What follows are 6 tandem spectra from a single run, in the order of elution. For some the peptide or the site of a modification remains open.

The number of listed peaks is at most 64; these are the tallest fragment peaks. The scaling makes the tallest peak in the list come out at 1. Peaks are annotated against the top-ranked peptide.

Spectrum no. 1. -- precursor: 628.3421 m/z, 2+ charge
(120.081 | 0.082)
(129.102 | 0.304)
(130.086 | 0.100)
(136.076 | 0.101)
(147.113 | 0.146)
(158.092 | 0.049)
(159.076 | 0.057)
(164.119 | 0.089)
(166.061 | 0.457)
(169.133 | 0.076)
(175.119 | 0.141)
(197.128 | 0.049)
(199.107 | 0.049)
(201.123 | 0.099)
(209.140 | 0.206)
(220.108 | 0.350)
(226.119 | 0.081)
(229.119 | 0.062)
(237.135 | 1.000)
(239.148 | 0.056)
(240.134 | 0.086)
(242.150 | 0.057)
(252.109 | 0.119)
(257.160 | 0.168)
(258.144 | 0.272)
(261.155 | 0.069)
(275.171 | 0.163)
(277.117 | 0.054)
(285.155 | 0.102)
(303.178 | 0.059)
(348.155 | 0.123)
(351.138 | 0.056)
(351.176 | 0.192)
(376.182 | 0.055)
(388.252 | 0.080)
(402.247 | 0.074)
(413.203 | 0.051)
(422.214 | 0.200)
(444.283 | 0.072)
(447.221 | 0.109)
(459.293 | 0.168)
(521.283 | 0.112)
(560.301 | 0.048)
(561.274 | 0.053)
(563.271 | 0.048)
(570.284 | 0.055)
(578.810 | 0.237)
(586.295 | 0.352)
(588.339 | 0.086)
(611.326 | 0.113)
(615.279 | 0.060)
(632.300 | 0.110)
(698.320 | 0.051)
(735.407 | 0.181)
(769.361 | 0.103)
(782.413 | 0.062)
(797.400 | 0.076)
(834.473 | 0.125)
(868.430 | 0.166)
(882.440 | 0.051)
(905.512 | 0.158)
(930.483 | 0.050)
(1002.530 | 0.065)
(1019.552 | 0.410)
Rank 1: no reliable match

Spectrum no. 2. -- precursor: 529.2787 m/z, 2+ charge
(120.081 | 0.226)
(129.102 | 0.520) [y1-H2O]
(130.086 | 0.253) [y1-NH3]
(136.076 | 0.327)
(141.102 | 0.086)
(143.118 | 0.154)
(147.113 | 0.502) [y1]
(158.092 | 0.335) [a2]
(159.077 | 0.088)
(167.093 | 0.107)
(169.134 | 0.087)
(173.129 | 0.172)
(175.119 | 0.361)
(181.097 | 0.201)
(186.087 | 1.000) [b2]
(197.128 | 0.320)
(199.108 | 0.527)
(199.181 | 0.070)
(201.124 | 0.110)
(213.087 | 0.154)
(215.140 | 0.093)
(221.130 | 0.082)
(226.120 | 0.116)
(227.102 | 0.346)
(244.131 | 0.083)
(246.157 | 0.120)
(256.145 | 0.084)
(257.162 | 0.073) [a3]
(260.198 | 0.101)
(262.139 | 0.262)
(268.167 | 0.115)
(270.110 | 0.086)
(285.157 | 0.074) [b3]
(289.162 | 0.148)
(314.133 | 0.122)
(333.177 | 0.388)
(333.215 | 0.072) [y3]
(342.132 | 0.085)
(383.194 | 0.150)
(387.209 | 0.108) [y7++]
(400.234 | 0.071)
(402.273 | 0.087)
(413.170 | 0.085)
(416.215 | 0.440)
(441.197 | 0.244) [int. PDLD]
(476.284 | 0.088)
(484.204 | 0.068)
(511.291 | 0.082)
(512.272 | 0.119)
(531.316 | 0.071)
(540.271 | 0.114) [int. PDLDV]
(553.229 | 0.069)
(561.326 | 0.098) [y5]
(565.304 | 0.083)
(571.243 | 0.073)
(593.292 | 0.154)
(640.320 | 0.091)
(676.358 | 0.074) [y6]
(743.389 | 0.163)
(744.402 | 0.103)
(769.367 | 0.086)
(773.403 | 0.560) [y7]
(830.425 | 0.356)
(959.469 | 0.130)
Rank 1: (cam)-AGVPDLDVSK
Conf.: 0.70
Other possibilities: -

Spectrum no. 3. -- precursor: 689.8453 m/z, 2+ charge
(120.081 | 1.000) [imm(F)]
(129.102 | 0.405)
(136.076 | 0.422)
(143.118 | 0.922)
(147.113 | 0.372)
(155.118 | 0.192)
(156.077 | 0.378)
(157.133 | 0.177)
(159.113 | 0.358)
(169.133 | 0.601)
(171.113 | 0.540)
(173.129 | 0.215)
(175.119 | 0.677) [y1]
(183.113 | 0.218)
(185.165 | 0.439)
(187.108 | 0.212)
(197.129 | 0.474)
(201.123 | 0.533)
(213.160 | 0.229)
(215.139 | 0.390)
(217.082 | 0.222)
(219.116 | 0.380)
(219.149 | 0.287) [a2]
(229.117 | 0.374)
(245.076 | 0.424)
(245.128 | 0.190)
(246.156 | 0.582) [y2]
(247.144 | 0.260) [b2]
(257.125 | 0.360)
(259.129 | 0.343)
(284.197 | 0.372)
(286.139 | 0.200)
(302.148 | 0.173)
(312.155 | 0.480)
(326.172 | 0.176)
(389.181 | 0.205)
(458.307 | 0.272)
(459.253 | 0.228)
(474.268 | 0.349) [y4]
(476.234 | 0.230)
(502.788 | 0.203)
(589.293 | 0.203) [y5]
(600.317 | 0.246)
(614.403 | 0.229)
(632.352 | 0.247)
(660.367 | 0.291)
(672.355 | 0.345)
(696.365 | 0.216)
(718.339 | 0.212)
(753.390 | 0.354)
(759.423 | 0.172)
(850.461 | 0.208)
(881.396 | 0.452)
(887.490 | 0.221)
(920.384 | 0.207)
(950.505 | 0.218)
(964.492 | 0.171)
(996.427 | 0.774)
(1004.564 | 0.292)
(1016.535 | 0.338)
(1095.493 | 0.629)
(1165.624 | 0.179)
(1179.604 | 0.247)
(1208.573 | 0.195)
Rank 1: FVIVTDDDIN(deam)AR
Conf.: 0.80
Other possibilities: -

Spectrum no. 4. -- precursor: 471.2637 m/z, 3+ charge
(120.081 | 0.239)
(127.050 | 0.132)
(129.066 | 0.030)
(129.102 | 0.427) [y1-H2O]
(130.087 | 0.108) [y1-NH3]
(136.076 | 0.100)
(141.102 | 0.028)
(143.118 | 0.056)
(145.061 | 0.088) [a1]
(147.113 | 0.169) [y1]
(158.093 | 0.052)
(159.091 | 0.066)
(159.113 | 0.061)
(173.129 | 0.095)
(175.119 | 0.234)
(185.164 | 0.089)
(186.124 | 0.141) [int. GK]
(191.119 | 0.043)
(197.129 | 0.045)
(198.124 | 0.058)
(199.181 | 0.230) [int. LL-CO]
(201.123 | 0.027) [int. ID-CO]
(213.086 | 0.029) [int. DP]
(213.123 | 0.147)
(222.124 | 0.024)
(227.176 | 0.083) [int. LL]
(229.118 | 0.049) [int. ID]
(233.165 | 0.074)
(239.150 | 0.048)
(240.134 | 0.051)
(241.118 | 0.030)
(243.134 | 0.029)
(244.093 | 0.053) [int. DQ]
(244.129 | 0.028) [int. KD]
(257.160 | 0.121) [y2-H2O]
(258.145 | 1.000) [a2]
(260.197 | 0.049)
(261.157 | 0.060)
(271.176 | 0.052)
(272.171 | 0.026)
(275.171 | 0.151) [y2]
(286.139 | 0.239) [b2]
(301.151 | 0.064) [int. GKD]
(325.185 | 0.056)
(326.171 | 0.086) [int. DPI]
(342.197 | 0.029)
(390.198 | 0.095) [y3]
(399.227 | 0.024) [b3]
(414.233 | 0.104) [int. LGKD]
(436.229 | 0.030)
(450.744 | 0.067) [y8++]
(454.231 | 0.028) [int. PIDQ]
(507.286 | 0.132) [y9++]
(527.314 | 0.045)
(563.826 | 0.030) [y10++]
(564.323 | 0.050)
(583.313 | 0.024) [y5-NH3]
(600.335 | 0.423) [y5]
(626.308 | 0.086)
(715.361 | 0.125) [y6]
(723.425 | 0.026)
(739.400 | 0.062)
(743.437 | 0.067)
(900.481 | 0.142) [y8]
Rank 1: (cam)-DLLLGKDPIDQK
Conf.: 0.35
Other possibilities: (cam)-DLLLGKDPLDQK [0.35]
The sequence fits with Ile and with Leu.

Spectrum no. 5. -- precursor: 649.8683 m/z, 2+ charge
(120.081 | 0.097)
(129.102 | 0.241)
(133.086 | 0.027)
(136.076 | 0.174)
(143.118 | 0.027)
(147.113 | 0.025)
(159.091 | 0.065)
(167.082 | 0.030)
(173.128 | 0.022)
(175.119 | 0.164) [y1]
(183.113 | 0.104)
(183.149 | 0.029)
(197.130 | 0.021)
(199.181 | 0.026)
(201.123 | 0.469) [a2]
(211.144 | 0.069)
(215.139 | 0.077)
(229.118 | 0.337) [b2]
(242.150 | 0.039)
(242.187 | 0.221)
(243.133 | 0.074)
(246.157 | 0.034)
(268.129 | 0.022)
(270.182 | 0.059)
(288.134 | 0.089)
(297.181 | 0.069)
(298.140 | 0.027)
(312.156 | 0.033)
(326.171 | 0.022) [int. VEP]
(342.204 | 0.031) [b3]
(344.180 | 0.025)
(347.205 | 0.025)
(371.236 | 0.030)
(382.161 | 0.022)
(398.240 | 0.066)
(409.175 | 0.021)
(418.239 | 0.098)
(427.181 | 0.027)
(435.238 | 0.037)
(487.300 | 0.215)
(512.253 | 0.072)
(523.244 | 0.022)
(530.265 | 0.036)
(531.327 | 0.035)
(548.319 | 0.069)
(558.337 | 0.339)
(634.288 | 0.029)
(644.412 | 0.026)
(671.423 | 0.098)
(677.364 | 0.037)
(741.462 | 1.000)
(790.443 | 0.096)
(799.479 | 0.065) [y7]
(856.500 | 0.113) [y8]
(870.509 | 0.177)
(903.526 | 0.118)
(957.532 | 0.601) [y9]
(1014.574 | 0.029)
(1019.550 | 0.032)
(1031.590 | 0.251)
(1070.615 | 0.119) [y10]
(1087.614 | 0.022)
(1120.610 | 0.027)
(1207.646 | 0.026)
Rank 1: DILTGVTVVEPR
Conf.: 0.35
Other possibilities: DLPIDTLKLDR [0.10]
The evidence is split between these peptides.

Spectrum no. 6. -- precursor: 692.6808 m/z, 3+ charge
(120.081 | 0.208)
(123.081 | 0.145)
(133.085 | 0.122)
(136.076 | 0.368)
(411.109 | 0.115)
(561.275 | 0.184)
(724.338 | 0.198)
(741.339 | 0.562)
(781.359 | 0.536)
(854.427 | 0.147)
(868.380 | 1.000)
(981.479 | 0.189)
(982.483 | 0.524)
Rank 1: no confident match

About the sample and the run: The sample was digested using trypsin. The fragmentation method was HCD, and the measurements were made on Q Exactive Plus.